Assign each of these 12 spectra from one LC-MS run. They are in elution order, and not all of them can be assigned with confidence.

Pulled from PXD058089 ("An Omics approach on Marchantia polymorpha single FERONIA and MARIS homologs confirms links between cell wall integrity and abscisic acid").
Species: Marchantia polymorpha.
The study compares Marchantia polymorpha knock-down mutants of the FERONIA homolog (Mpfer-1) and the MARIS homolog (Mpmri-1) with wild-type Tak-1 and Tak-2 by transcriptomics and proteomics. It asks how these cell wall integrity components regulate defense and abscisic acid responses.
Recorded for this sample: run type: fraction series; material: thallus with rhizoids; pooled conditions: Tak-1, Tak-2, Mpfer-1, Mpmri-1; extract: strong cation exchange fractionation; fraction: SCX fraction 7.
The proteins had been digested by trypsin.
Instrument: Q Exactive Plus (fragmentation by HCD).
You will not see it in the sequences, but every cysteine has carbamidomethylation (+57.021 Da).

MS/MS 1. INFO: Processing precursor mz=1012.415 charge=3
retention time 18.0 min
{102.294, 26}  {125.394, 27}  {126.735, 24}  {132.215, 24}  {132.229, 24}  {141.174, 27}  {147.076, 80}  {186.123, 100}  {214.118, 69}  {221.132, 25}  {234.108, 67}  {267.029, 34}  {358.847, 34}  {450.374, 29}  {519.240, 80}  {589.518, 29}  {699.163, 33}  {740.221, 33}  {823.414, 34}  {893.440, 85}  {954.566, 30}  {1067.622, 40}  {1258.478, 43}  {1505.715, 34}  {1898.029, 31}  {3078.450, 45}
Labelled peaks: 147.076 (y1 +Q) | 234.108 (y2 +S) | 519.240 (y5 +PTS) | 214.118 (b2 +NV) | 186.123 (a2)
Best match: NVNPEQQHHSM[+15.9949]GGSGHQQGDSGDDPTSSQ with an M+1 precursor
How sure: tentative

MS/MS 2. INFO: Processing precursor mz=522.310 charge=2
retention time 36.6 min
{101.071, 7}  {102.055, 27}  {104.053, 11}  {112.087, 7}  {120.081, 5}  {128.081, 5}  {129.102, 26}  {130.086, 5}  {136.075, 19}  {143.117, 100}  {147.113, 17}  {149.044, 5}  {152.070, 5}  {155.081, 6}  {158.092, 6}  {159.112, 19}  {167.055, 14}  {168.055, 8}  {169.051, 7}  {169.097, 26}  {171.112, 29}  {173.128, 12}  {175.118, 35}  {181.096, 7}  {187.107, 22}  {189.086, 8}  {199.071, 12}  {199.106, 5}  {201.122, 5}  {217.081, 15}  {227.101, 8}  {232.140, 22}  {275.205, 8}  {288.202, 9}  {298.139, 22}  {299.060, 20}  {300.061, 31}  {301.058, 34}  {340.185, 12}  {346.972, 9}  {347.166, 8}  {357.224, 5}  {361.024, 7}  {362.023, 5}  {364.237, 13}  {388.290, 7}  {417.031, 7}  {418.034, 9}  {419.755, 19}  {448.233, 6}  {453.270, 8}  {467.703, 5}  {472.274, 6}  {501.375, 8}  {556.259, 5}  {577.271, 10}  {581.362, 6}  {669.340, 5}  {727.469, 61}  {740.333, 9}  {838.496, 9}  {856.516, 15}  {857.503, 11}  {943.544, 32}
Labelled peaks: 147.113 (y1 +K) | 275.205 (y2 +K) | 388.290 (y3 +L) | 501.375 (y4 +L) | 727.469 (y6 +PE) | 364.237 (y6++) | 856.516 (y7 +E) | 943.544 (y8 +S) | 472.274 (y8++) | 187.107 (b2 +VS) | 129.102 (y1-H2O) | 130.086 (y1-NH3) | 838.496 (y7-H2O) | 419.755 (y7-H2O++) | 169.097 (b2-H2O) | 298.139 (b3-H2O) | 159.112 (a2) | 340.185 (int(PEL)) | 453.270 (int(PELL)) | 581.362 (int(PELLK)) | 102.055 (imm. E)
Best match: VSEPELLKK with an M+1 precursor
How sure: firm
Residues whose order the peaks leave open: P4-E5

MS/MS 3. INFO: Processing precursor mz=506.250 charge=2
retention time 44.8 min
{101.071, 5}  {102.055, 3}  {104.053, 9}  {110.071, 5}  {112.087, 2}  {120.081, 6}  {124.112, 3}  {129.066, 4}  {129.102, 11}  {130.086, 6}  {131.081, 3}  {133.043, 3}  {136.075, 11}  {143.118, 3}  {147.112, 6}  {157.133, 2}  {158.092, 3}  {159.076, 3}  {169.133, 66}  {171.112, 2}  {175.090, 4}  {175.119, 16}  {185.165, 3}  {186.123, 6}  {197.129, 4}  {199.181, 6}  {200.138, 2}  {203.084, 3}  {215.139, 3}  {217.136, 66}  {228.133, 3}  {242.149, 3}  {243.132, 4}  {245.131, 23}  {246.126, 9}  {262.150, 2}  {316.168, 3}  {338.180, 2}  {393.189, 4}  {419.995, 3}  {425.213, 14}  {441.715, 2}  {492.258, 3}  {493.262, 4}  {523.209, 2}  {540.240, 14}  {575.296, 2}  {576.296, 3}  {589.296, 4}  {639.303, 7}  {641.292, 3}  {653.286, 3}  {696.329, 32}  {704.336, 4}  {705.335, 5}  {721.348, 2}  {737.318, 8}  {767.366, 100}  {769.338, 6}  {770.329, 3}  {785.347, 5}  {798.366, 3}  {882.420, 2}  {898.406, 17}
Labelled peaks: 175.119 (y1 +R) | 262.150 (y2 +S) | 425.213 (y3 +Y) | 540.240 (y4 +D) | 639.303 (y5 +V) | 696.329 (y6 +G) | 767.366 (y7 +A) | 898.406 (y8 +M) | 245.131 (b2 +LM) | 316.168 (b3 +A) | 158.092 (y1-NH3) | 523.209 (y4-NH3) | 217.136 (a2) | 101.071 (int(AG-CO)) | 129.066 (int(AG)) | 175.090 (int(MA-CO)) | 203.084 (int(MA)) | 228.133 (int(AGV)) | 104.053 (imm. M) | 112.087 (imm. R-NH3) | 136.075 (imm. Y)
Best match: LMAGVDYSR
How sure: firm
Residues whose order the peaks leave open: none

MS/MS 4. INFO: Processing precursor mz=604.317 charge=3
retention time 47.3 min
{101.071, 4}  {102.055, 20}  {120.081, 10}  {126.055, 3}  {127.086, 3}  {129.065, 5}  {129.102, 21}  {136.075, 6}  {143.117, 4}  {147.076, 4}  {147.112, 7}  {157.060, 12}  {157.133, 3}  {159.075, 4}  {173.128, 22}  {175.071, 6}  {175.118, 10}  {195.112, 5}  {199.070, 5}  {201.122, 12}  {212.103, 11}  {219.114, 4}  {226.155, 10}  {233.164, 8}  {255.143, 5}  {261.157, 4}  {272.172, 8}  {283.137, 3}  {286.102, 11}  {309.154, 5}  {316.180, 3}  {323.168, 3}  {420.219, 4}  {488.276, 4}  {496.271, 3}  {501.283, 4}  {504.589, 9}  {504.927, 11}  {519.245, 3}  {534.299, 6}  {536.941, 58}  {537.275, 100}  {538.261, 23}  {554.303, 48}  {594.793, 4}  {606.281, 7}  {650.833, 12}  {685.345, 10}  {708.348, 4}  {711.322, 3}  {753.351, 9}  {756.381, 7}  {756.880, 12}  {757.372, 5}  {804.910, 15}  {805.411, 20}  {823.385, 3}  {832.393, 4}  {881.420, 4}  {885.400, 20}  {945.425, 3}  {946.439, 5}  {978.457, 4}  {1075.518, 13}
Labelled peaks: 175.118 (y1 +R) | 519.245 (y4 +EQS) | 606.281 (y5 +S) | 753.351 (y6 +F) | 978.457 (y8 +PQ) | 1075.518 (y9 +P) | 538.261 (y9++) | 650.833 (y11++ +PK) | 756.381 (y13++ +PN) | 504.589 (y13+++) | 804.910 (y14++ +P) | 536.941 (y14+++) | 201.122 (b2 +TV) | 173.128 (a2) | 309.154 (int(PPN)) | 323.168 (int(PPQ)) | 534.299 (int(PPNPK)) | 101.071 (imm. Q) | 102.055 (imm. E) | 120.081 (imm. F) | 504.927 (y13+++ 13C) | 537.275 (y14+++ 13C) | 756.880 (y13++ 13C) | 805.411 (y14++ 13C)
Best match: TVPPNPKPPQFSEQSR with an M+2 precursor
How sure: firm
Residues whose order the peaks leave open: T1-V2, P4-N5, P6-K7, P9-Q10, E13-S15

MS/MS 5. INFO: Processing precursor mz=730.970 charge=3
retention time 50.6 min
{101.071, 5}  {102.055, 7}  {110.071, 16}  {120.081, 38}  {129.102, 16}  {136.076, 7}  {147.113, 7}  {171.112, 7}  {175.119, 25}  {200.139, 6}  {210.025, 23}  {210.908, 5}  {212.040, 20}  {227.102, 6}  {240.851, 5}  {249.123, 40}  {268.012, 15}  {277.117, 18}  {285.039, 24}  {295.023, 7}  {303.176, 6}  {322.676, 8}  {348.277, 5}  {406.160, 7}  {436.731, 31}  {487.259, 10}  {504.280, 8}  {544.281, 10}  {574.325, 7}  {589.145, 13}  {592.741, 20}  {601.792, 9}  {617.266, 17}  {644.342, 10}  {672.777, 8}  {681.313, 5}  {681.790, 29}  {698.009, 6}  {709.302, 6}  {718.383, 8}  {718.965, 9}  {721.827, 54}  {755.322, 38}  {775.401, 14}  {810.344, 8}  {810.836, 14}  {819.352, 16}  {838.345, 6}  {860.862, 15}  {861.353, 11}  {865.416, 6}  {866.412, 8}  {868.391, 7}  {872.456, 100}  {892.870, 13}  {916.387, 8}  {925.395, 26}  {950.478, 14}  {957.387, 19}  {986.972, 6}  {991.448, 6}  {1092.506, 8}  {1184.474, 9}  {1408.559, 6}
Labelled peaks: 175.119 (y1 +R) | 644.342 (y5) | 322.676 (y5++) | 617.266 (y10++) | 681.790 (y11++ +E) | 755.322 (y12++ +F) | 819.352 (y13++ +Q) | 892.870 (y14++ +M[+15.9949]) | 957.387 (y15++ +E) | 277.117 (b2 +FE) | 406.160 (b3 +E) | 672.777 (y11-H2O++) | 810.344 (y13-H2O++) | 810.836 (y13-NH3++) | 925.395 (y15-CH4SO++) | 249.123 (a2) | 709.302 (parent-CH4SO+++) | 101.071 (imm. Q) | 102.055 (imm. E) | 120.081 (imm. F)
Best match: FEEM[+15.9949]QFEEEESDERPSR with an M+1 precursor
How sure: firm
Residues whose order the peaks leave open: F1-E2, E8-D12, E13-S16

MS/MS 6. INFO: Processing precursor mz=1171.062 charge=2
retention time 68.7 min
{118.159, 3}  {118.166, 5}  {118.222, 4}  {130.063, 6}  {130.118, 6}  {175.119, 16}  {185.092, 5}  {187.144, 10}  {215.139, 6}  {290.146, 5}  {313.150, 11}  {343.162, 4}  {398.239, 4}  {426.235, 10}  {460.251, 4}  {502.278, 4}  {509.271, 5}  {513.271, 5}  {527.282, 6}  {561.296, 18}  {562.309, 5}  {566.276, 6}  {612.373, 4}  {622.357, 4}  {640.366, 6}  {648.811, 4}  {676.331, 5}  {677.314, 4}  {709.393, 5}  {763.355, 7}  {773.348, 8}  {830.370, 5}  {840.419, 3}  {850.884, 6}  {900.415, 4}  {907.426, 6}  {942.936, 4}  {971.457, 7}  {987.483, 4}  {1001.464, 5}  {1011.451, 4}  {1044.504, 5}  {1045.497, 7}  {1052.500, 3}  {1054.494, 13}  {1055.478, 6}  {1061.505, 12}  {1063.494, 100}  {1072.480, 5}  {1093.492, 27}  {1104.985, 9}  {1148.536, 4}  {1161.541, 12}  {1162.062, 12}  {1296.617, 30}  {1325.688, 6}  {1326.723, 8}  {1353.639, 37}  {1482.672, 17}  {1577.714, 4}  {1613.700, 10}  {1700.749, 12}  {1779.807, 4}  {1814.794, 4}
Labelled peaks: 175.119 (y1 +R) | 290.146 (y2 +D) | 460.251 (y4 +GI) | 561.296 (y5 +T) | 676.331 (y6 +D) | 763.355 (y7 +S) | 900.415 (y8 +H) | 1001.464 (y9 +T) | 1296.617 (y12 +PPT) | 648.811 (y12++) | 1353.639 (y13 +G) | 677.314 (y13++) | 1482.672 (y14 +E) | 1613.700 (y15 +M) | 1700.749 (y16 +S) | 850.884 (y16++) | 907.426 (y17++ +L) | 942.936 (y18++ +A) | 971.457 (y19++ +G) | 1063.494 (y21++ +PS) | 215.139 (b2 +TL) | 527.282 (b6) | 640.366 (b7 +L) | 987.483 (b10 +SME) | 1044.504 (b11 +G) | 1779.807 (b18) | 1054.494 (y21-H2O++) | 509.271 (b6-H2O) | 622.357 (b7-H2O) | 709.393 (b8-H2O) | 840.419 (b9-H2O) | 187.144 (a2) | 612.373 (a7) | 1161.541 (parent-H2O++) | 1162.062 (parent-NH3++) | 185.092 (int(PS)) | 313.150 (int(PSGA)) | 426.235 (int(PSGAL))
Best match: TLPSGALSMEGPPTTHSDTGIDR with an M+1 precursor
How sure: firm
Residues whose order the peaks leave open: T1-L2, P3-S4, P12-T14, G20-I21

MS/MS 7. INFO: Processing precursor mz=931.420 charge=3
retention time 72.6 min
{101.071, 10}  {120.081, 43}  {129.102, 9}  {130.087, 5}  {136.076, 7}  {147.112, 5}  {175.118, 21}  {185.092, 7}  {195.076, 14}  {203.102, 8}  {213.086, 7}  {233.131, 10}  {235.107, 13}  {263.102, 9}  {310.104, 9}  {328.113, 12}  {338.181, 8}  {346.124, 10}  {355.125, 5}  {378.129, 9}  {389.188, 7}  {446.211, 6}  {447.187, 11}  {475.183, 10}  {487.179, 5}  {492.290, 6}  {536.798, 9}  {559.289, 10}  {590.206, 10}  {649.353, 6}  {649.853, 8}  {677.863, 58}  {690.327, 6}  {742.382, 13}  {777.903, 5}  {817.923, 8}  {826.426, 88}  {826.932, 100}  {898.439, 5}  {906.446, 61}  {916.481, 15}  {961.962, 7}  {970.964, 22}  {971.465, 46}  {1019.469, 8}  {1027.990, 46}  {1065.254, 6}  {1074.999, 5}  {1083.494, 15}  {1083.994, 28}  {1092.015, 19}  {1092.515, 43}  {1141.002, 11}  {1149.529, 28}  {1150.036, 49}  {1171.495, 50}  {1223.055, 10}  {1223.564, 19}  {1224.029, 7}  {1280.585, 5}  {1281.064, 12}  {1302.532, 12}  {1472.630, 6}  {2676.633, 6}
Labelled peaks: 175.118 (y1 +R) | 492.290 (y4 +GFL) | 916.481 (y8) | 536.798 (y9++ +R) | 649.353 (y11++ +PQ) | 677.863 (y12++ +G) | 742.382 (y13++ +E) | 777.903 (y14++ +A) | 826.426 (y15++ +P) | 906.446 (y16++ +C) | 970.964 (y17++ +E) | 1027.990 (y18++ +N) | 1092.015 (y19++ +Q) | 1149.529 (y20++ +D) | 1223.055 (y21++ +F) | 1280.585 (y22++ +D) | 346.124 (b3 +ETD) | 817.923 (y15-NH3++) | 961.962 (y17-H2O++) | 1019.469 (y18-NH3++) | 1083.494 (y19-NH3++) | 1141.002 (y20-NH3++) | 213.086 (b2-H2O) | 328.113 (b3-H2O) | 475.183 (b4-H2O) | 590.206 (b5-H2O) | 203.102 (a2) | 235.107 (int(DF-CO)) | 263.102 (int(DF)) | 378.129 (int(DFD)) | 487.179 (int(DQNE)) | 101.071 (imm. Q) | 120.081 (imm. F) | 649.853 (y11++ 13C) | 826.932 (y15++ 13C) | 971.465 (y17++ 13C) | 1083.994 (y19-NH3++ 13C) | 1092.515 (y19++ 13C) | 1150.036 (y20++ 13C) | 1223.564 (y21++ 13C)
Best match: ETDFDQNECPAEGPQRPPTEGFLR with an M+2 precursor
How sure: firm
Residues whose order the peaks leave open: E1-T2, P14-Q15, P17-E20, G21-L23

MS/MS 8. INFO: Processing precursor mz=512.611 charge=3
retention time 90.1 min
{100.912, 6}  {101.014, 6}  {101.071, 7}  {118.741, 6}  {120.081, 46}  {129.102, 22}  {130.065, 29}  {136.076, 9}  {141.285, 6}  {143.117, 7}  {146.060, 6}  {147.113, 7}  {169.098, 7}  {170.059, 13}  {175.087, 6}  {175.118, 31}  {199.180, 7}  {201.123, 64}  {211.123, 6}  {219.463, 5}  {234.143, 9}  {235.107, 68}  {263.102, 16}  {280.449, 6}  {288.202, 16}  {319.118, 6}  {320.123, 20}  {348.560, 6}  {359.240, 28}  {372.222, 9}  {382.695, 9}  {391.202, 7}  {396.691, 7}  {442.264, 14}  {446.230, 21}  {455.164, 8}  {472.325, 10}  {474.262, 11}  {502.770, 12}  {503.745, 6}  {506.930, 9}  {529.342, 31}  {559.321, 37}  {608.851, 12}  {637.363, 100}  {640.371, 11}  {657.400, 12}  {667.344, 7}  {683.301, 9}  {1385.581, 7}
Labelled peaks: 175.118 (y1 +R) | 288.202 (y2 +L) | 359.240 (y3 +A) | 472.325 (y4 +I) | 529.342 (y5 +G) | 657.400 (y6 +Q) | 446.230 (y8++ +PD[+21.9819]) | 502.770 (y9++ +I) | 559.321 (y10++ +L) | 608.851 (y11++ +V) | 637.363 (y12++ +G) | 263.102 (b2 +DF) | 320.123 (b3 +G) | 640.371 (y6-NH3) | 235.107 (a2) | 506.930 (parent-NH3+++) | 101.071 (imm. Q) | 120.081 (imm. F)
Best match: DFGVLIPDQGIALR, carrying a sodium ion in place of a proton (+21.982 Da) at an undetermined site
How sure: good

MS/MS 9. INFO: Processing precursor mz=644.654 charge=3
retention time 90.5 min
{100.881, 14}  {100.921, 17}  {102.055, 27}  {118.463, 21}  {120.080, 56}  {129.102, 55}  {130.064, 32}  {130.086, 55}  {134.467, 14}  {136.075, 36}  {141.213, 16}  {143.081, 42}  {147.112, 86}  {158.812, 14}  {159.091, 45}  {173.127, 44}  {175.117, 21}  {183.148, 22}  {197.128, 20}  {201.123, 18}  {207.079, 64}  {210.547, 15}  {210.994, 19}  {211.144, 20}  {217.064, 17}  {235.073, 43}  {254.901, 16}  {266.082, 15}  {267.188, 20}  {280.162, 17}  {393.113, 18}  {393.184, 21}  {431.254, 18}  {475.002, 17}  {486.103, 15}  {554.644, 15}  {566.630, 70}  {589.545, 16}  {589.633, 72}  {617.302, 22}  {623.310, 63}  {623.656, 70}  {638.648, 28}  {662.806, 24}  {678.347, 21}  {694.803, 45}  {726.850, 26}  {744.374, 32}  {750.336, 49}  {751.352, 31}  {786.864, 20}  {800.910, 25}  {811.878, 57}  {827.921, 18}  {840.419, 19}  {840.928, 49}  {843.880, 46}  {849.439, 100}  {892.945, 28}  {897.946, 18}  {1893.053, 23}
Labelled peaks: 147.112 (y1 +K) | 431.254 (y4 +ANV) | 744.374 (y13++) | 800.910 (y14++ +L) | 849.439 (y15++ +P) | 566.630 (y15+++) | 892.945 (y16++ +S) | 235.073 (b2 +M[+15.9949]S) | 129.102 (y1-H2O) | 130.086 (y1-NH3) | 840.419 (y15-H2O++) | 840.928 (y15-NH3++) | 217.064 (b2-H2O) | 207.079 (a2) | 638.648 (parent-H2O+++) | 136.075 (imm. Y)
Best match: M[+15.9949]SPLVSTLNLYDIANVK, carrying a calcium ion in place of two protons (+37.947 Da) at an undetermined site
How sure: tentative

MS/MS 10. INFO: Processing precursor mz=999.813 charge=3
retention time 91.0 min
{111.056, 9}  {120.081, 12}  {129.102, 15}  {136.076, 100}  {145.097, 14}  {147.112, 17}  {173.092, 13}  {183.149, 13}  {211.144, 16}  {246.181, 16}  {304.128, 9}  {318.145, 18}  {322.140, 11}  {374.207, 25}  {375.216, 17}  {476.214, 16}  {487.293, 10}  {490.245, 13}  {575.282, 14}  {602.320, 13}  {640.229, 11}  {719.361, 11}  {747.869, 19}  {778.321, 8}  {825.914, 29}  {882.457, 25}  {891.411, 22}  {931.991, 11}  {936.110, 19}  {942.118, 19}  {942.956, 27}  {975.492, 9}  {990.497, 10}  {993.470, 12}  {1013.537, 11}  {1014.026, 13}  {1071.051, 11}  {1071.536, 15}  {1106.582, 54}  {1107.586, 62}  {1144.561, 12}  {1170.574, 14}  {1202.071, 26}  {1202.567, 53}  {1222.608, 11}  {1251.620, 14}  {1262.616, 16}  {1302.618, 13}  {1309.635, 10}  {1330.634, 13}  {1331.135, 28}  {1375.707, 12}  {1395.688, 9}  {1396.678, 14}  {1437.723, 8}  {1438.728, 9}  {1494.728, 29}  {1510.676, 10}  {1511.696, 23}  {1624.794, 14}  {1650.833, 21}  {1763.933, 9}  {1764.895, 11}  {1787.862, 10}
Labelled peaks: 147.112 (y1 +K) | 246.181 (y2 +V) | 490.245 (y4 +DE) | 975.492 (y8) | 1437.723 (y12) | 719.361 (y12++) | 1494.728 (y13 +G) | 747.869 (y13++) | 1650.833 (y15 +GV) | 825.914 (y15++) | 1763.933 (y16 +I) | 882.457 (y16++) | 931.991 (y17++ +V) | 1013.537 (y18++ +Y) | 1071.051 (y19++ +D) | 1144.561 (y20++ +M[+15.9949]) | 1202.071 (y21++ +D) | 1251.620 (y22++ +V) | 1330.634 (y24++ +GT) | 173.092 (b2 +AT) | 129.102 (y1-H2O) | 1071.536 (y9-NH3) | 318.145 (b3-H2O) | 476.214 (b5-H2O) | 575.282 (b6-H2O) | 145.097 (a2) | 993.470 (parent-NH3+++) | 304.128 (int(TYG-H2O)) | 322.140 (int(TYG)) | 136.076 (imm. Y) | 1202.567 (y21++ 13C) | 1331.135 (y24++ 13C) | 1438.728 (y12 13C)
Best match: ATYGTVDM[+15.9949]DYVIGVGGYELEKVEDEVK with an M+2 precursor
How sure: firm
Residues whose order the peaks leave open: A1-T2, G4-T5, G13-V14, G16-L19, E20-E23, D24-E25

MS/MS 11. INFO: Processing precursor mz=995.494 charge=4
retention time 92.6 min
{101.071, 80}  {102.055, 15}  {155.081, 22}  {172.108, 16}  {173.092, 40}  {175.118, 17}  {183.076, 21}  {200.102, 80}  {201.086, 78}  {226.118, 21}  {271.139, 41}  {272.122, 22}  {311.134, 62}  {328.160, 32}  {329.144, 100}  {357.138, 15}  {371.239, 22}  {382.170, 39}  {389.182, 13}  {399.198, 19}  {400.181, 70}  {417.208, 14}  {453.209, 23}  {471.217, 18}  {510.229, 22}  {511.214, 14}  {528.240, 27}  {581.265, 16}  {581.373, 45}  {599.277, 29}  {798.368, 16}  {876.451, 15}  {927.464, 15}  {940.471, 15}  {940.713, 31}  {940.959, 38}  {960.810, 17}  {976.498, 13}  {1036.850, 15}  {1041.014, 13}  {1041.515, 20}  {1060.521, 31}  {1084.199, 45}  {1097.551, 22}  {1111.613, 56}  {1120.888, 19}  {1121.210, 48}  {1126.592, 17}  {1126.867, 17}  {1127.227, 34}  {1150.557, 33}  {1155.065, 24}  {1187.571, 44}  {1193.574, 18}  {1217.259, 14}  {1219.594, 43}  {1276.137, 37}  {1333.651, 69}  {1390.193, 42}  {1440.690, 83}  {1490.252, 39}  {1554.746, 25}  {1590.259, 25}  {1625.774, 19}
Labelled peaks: 1126.592 (y10) | 876.451 (y15++) | 940.959 (y16++ +E) | 976.498 (y17++ +A) | 1041.014 (y18++ +E) | 1097.551 (y19++ +L) | 1155.065 (y20++ +D) | 1219.594 (y21++ +E) | 1276.137 (y22++ +I) | 1333.651 (y23++ +D) | 1390.193 (y24++ +L) | 1440.690 (y25++ +T) | 960.810 (y25+++) | 1490.252 (y26++ +V) | 1554.746 (y27++ +E) | 1036.850 (y27+++) | 1590.259 (y28++ +A) | 1060.521 (y28+++) | 1625.774 (y29++ +A) | 1084.199 (y29+++) | 1150.557 (y31+++ +AQ) | 201.086 (b2 +AE) | 329.144 (b3 +Q) | 400.181 (b4 +A) | 528.240 (b5 +Q) | 599.277 (b6 +A) | 798.368 (b8 +QA) | 183.076 (b2-H2O) | 311.134 (b3-H2O) | 382.170 (b4-H2O) | 510.229 (b5-H2O) | 511.214 (b5-NH3) | 581.265 (b6-H2O) | 173.092 (a2) | 172.108 (int(QA-CO)) | 200.102 (int(QA)) | 271.139 (int(AQA)) | 272.122 (int(AAE)) | 328.160 (int(QAQ)) | 399.198 (int(QAQA)) | 101.071 (imm. Q) | 102.055 (imm. E) | 1041.515 (y18++ 13C)
Best match: AEQAQAQAAEVTLDIEDLEAEKRPEDLMLSYVSGEK with an M+2 precursor
How sure: firm
Residues whose order the peaks leave open: A1-E2, K22-D26, L27-K36

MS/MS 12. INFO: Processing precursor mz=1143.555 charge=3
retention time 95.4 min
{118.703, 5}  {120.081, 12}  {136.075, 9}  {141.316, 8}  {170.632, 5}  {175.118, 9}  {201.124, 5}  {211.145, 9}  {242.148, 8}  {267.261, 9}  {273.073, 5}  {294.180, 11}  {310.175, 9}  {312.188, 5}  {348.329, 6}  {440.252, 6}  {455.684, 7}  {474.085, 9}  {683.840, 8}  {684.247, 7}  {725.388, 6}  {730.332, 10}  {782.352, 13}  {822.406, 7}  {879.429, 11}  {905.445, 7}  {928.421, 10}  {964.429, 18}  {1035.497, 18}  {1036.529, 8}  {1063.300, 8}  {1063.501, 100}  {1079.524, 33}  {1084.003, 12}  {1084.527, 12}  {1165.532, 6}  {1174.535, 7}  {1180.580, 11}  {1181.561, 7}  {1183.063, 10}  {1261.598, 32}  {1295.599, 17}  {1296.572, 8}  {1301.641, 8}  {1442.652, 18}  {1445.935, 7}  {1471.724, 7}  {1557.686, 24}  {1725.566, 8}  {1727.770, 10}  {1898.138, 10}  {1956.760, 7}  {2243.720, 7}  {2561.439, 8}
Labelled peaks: 310.175 (y2 +YK) | 782.352 (y6) | 1079.524 (y9 +PTV) | 1180.580 (y10 +T) | 1295.599 (y11 +D) | 1442.652 (y12 +F) | 1557.686 (y13 +D) | 1727.770 (y15 +GI) | 928.421 (y16++ +Q) | 1035.497 (y18++ +LT) | 1084.003 (y19++ +P) | 1183.063 (y21++ +PT) | 730.332 (b6) | 964.429 (b8 +SF) | 1063.501 (b9 +V) | 1261.598 (b11 +PT) | 1471.724 (b13 +PL) | 879.429 (b16++ +TQG) | 1174.535 (y21-NH3++) | 211.145 (int(PL)) | 294.180 (int(TPL-H2O)) | 312.188 (int(TPL)) | 120.081 (imm. F) | 136.075 (imm. Y)
Best match: DRSELESFVPTPLTQGIDFDTPTVDVEEYK with an M+1 precursor
How sure: firm
Residues whose order the peaks leave open: D1-E6, S7-F8, P10-T11, P22-V24, D25-E28, Y29-K30